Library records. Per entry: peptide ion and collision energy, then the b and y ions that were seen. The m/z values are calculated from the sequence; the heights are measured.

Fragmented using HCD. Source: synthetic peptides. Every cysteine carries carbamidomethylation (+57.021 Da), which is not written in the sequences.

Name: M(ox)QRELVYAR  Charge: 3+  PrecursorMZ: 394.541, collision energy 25
{"mz": 175.12, "int": 87} <y1>
{"mz": 205.11, "int": 88} <y3^2>
{"mz": 216.60, "int": 13} <b3^2>
{"mz": 246.16, "int": 155} <y2>
{"mz": 254.65, "int": 52} <y4^2>
{"mz": 281.13, "int": 124} <b4^2>
{"mz": 337.67, "int": 145} <b5^2>
{"mz": 387.20, "int": 20} <b6^2>
{"mz": 409.22, "int": 1000} <y3>
{"mz": 453.76, "int": 125} <y7^2>
{"mz": 508.29, "int": 357} <y4>
{"mz": 517.79, "int": 105} <y8^2>
{"mz": 561.24, "int": 169} <b4>
{"mz": 621.37, "int": 48} <y5>
{"mz": 674.33, "int": 354} <b5>
{"mz": 773.40, "int": 63} <b6>

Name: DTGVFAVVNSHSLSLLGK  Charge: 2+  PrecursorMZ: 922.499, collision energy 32
{"mz": 147.11, "int": 150} <y1>
{"mz": 204.13, "int": 694} <y2>
{"mz": 217.08, "int": 232} <b2>
{"mz": 274.10, "int": 1000} <b3>
{"mz": 317.22, "int": 432} <y3>
{"mz": 373.17, "int": 858} <b4>
{"mz": 430.30, "int": 138} <y4>
{"mz": 517.33, "int": 280} <y5>
{"mz": 520.24, "int": 268} <b5>
{"mz": 564.28, "int": 46} <b11^2>
{"mz": 577.83, "int": 89} <y11^2>
{"mz": 591.28, "int": 781} <b6>
{"mz": 627.36, "int": 109} <y12^2>
{"mz": 630.42, "int": 133} <y6>
{"mz": 662.88, "int": 173} <y13^2>
{"mz": 690.35, "int": 355} <b7>
{"mz": 717.45, "int": 373} <y7>
{"mz": 736.42, "int": 308} <y14^2>
{"mz": 789.41, "int": 56} <b8>
{"mz": 814.46, "int": 72} <y16^2>
{"mz": 854.51, "int": 284} <y8>
{"mz": 941.54, "int": 395} <y9>
{"mz": 1055.58, "int": 783} <y10>
{"mz": 1127.55, "int": 60} <b11>
{"mz": 1154.65, "int": 957} <y11>
{"mz": 1214.58, "int": 54} <b12>
{"mz": 1253.72, "int": 543} <y12>
{"mz": 1324.76, "int": 531} <y13>
{"mz": 1471.83, "int": 577} <y14>
{"mz": 1527.78, "int": 48} <b15>
{"mz": 1627.92, "int": 41} <y16>
{"mz": 1640.86, "int": 36} <b16>

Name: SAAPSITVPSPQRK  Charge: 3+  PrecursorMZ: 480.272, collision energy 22
{"mz": 147.11, "int": 8} <y1>
{"mz": 159.08, "int": 327} <b2>
{"mz": 230.11, "int": 173} <b3>
{"mz": 264.67, "int": 8} <y4^2>
{"mz": 303.21, "int": 3} <y2>
{"mz": 327.17, "int": 4} <b4>
{"mz": 356.71, "int": 77} <y6^2>
{"mz": 406.24, "int": 8} <y7^2>
{"mz": 456.77, "int": 28} <y8^2>
{"mz": 513.31, "int": 33} <y9^2>
{"mz": 527.28, "int": 3} <b6>
{"mz": 528.33, "int": 19} <y4>
{"mz": 556.82, "int": 100} <y10^2>
{"mz": 605.35, "int": 1000} <y11^2>
{"mz": 615.36, "int": 10} <y5>
{"mz": 628.33, "int": 8} <b7>
{"mz": 640.87, "int": 469} <y12^2>
{"mz": 676.39, "int": 35} <y13^2>
{"mz": 712.41, "int": 162} <y6>
{"mz": 727.40, "int": 1} <b8>
{"mz": 811.48, "int": 12} <y7>
{"mz": 912.53, "int": 16} <y8>
{"mz": 1025.61, "int": 3} <y9>
{"mz": 1112.64, "int": 3} <y10>

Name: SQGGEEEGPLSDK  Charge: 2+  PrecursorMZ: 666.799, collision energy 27
{"mz": 147.11, "int": 34} <y1>
{"mz": 216.10, "int": 677} <b2>
{"mz": 262.14, "int": 83} <y2>
{"mz": 273.12, "int": 102} <b3>
{"mz": 330.14, "int": 31} <b4>
{"mz": 349.17, "int": 210} <y3>
{"mz": 459.18, "int": 44} <b5>
{"mz": 462.26, "int": 15} <y4>
{"mz": 530.74, "int": 4} <y10^2>
{"mz": 559.31, "int": 71} <y5>
{"mz": 588.23, "int": 23} <b6>
{"mz": 616.33, "int": 262} <y6>
{"mz": 623.28, "int": 53} <y12^2>
{"mz": 717.27, "int": 37} <b7>
{"mz": 745.37, "int": 150} <y7>
{"mz": 774.29, "int": 12} <b8>
{"mz": 871.34, "int": 3} <b9>
{"mz": 874.42, "int": 186} <y8>
{"mz": 984.43, "int": 33} <b10>
{"mz": 1003.46, "int": 64} <y9>
{"mz": 1060.48, "int": 134} <y10>
{"mz": 1071.46, "int": 13} <b11>
{"mz": 1117.50, "int": 1000} <y11>
{"mz": 1186.49, "int": 11} <b12>

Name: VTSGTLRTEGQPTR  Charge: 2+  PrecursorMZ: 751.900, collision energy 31
{"mz": 175.12, "int": 749} <y1>
{"mz": 201.12, "int": 149} <b2>
{"mz": 373.22, "int": 315} <y3>
{"mz": 529.29, "int": 82} <y9^2>
{"mz": 558.30, "int": 1000} <y5>
{"mz": 559.31, "int": 250} <b6>
{"mz": 608.33, "int": 103} <y11^2>
{"mz": 651.84, "int": 214} <y12^2>
{"mz": 687.34, "int": 176} <y6>
{"mz": 702.37, "int": 125} <y13^2>
{"mz": 715.41, "int": 166} <b7>
{"mz": 788.39, "int": 453} <y7>
{"mz": 945.50, "int": 454} <b9>
{"mz": 1130.58, "int": 750} <b11>
{"mz": 1328.68, "int": 148} <b13>

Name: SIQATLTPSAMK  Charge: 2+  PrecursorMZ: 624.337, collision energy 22
{"mz": 147.11, "int": 40} <y1>
{"mz": 201.12, "int": 315} <b2>
{"mz": 278.15, "int": 42} <y2>
{"mz": 329.18, "int": 500} <b3>
{"mz": 349.19, "int": 20} <y3>
{"mz": 400.22, "int": 242} <b4>
{"mz": 424.73, "int": 7} <y8^2>
{"mz": 436.22, "int": 8} <y4>
{"mz": 501.27, "int": 143} <b5>
{"mz": 524.28, "int": 1000} <y10^2>
{"mz": 533.28, "int": 496} <y5>
{"mz": 580.82, "int": 37} <y11^2>
{"mz": 614.35, "int": 62} <b6>
{"mz": 634.32, "int": 597} <y6>
{"mz": 715.40, "int": 84} <b7>
{"mz": 747.41, "int": 432} <y7>
{"mz": 848.45, "int": 616} <y8>
{"mz": 919.49, "int": 759} <y9>
{"mz": 970.52, "int": 12} <b10>
{"mz": 1047.55, "int": 363} <y10>
{"mz": 1101.56, "int": 14} <b11>

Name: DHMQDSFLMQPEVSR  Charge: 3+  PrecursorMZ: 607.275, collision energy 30
{"mz": 175.12, "int": 42} <y1>
{"mz": 253.09, "int": 30} <b2>
{"mz": 262.15, "int": 50} <y2>
{"mz": 294.16, "int": 162} <y5^2>
{"mz": 357.63, "int": 9} <b6^2>
{"mz": 361.22, "int": 84} <y3>
{"mz": 384.13, "int": 31} <b3>
{"mz": 431.16, "int": 8} <b7^2>
{"mz": 487.71, "int": 10} <b8^2>
{"mz": 490.26, "int": 64} <y4>
{"mz": 512.19, "int": 34} <b4>
{"mz": 587.31, "int": 1000} <y5>
{"mz": 627.22, "int": 54} <b5>
{"mz": 714.25, "int": 101} <b6>
{"mz": 715.37, "int": 178} <y6>
{"mz": 846.41, "int": 174} <y7>
{"mz": 861.32, "int": 256} <b7>
{"mz": 959.50, "int": 25} <y8>
{"mz": 974.40, "int": 297} <b8>
{"mz": 1105.44, "int": 55} <b9>
{"mz": 1233.50, "int": 7} <b10>

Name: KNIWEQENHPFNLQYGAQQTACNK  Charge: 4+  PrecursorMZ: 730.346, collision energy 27
{"mz": 147.11, "int": 101} <y1>
{"mz": 243.15, "int": 34} <b2>
{"mz": 261.16, "int": 181} <y2>
{"mz": 356.23, "int": 79} <b3>
{"mz": 421.19, "int": 267} <y3>
{"mz": 425.20, "int": 65} <y7^2>
{"mz": 426.21, "int": 35} <b10^3>
{"mz": 460.72, "int": 38} <y8^2>
{"mz": 489.23, "int": 36} <y9^2>
{"mz": 492.22, "int": 346} <y4>
{"mz": 513.24, "int": 85} <b12^3>
{"mz": 550.94, "int": 89} <b13^3>
{"mz": 570.76, "int": 117} <y10^2>
{"mz": 590.28, "int": 39} <b9^2>
{"mz": 593.27, "int": 621} <y5>
{"mz": 593.63, "int": 46} <b14^3>
{"mz": 626.30, "int": 26} <y16^3>
{"mz": 647.98, "int": 49} <b15^3>
{"mz": 666.99, "int": 70} <b16^3>
{"mz": 671.35, "int": 88} <b5>
{"mz": 712.34, "int": 111} <b11^2>
{"mz": 721.33, "int": 628} <y6>
{"mz": 769.36, "int": 925} <b12^2>
{"mz": 809.72, "int": 40} <b20^3>
{"mz": 825.90, "int": 703} <b13^2>
{"mz": 849.39, "int": 295} <y7>
{"mz": 889.93, "int": 1000} <b14^2>
{"mz": 920.43, "int": 158} <y8>
{"mz": 928.45, "int": 50} <b7>
{"mz": 971.47, "int": 227} <b15^2>
{"mz": 977.45, "int": 279} <y9>
{"mz": 999.98, "int": 392} <b16^2>
{"mz": 1035.49, "int": 277} <b17^2>
{"mz": 1042.50, "int": 31} <b8>
{"mz": 1099.52, "int": 57} <b18^2>
{"mz": 1124.51, "int": 25} <y19^2>
{"mz": 1140.51, "int": 193} <y10>
{"mz": 1179.55, "int": 93} <b9>

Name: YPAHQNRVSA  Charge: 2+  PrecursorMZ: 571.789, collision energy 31
{"mz": 261.12, "int": 181} <b2>
{"mz": 406.21, "int": 394} <y7^2>
{"mz": 441.73, "int": 148} <y8^2>
{"mz": 483.75, "int": 150} <b8^2>
{"mz": 490.26, "int": 1000} <y9^2>
{"mz": 546.30, "int": 173} <y5>
{"mz": 674.36, "int": 441} <y6>
{"mz": 811.42, "int": 493} <y7>
{"mz": 882.45, "int": 513} <y8>

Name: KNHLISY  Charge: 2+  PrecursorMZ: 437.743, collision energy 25
{"mz": 182.08, "int": 469} <y1>
{"mz": 243.15, "int": 22} <b2>
{"mz": 247.15, "int": 36} <b4^2>
{"mz": 269.11, "int": 1000} <y2>
{"mz": 303.69, "int": 104} <b5^2>
{"mz": 347.21, "int": 273} <b6^2>
{"mz": 380.20, "int": 109} <b3>
{"mz": 382.20, "int": 40} <y3>
{"mz": 493.29, "int": 249} <b4>
{"mz": 495.28, "int": 8} <y4>
{"mz": 606.37, "int": 447} <b5>
{"mz": 632.34, "int": 14} <y5>
{"mz": 693.40, "int": 119} <b6>
{"mz": 746.38, "int": 11} <y6>

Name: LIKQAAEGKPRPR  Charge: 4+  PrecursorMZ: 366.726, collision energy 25
{"mz": 175.12, "int": 16} <y1>
{"mz": 227.18, "int": 70} <b2>
{"mz": 237.49, "int": 17} <y6^3>
{"mz": 263.17, "int": 42} <y4^2>
{"mz": 272.17, "int": 22} <y2>
{"mz": 277.69, "int": 34} <b5^2>
{"mz": 304.18, "int": 42} <y8^3>
{"mz": 313.21, "int": 21} <b6^2>
{"mz": 327.86, "int": 13} <y9^3>
{"mz": 355.72, "int": 291} <y6^2>
{"mz": 413.24, "int": 1000} <y11^3>
{"mz": 420.25, "int": 580} <y7^2>
{"mz": 450.94, "int": 666} <y12^3>
{"mz": 455.76, "int": 277} <y8^2>
{"mz": 483.33, "int": 19} <b4>
{"mz": 491.28, "int": 345} <y9^2>
{"mz": 525.33, "int": 39} <y4>
{"mz": 554.37, "int": 66} <b5>
{"mz": 555.31, "int": 672} <y10^2>
{"mz": 619.36, "int": 49} <y11^2>